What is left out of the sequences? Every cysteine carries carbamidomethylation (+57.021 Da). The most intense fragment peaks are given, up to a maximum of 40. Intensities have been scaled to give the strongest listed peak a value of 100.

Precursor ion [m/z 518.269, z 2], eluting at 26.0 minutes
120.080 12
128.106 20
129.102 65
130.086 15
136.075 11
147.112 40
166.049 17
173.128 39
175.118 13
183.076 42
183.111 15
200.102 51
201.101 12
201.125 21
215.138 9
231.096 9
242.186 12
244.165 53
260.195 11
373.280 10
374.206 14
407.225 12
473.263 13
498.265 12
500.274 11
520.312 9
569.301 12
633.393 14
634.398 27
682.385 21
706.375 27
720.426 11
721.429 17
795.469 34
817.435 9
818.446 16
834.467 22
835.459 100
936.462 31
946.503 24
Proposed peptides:
1. VTEADLYPK: 0.99
Modifications: none
Monoisotopic mass: 1034.5284 Da
Bond coverage: 7 of 8
From protein: SKN-1 Dependent Zygotic transcript (sdz-30, O02297)
Position in protein: 70-78
Species: Caenorhabditis elegans
Precursor neutral mass: 1034.523 Da
What each peak is: {"129.10": "y1-H2O", "130.09": "y1-NH3", "136.08": "immonium Y", "147.11": "y1", "173.13": "a2", "183.11": "b2-H2O", "201.13": "b2", "244.17": "y2", "374.21": "int LYP", "407.23": "y3", "520.31": "y4", "706.38": "y6", "936.46": "y8"}

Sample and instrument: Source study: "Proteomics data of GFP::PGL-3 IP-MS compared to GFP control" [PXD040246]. The sample comes from Caenorhabditis elegans. Recorded for this sample: material: embryos; treatment: heat stress (26 °C); extract: GFP-Trap immunoprecipitation. Enzymatic digestion was performed using trypsin. MS/MS on Orbitrap Exploris 480, fragmentation by HCD.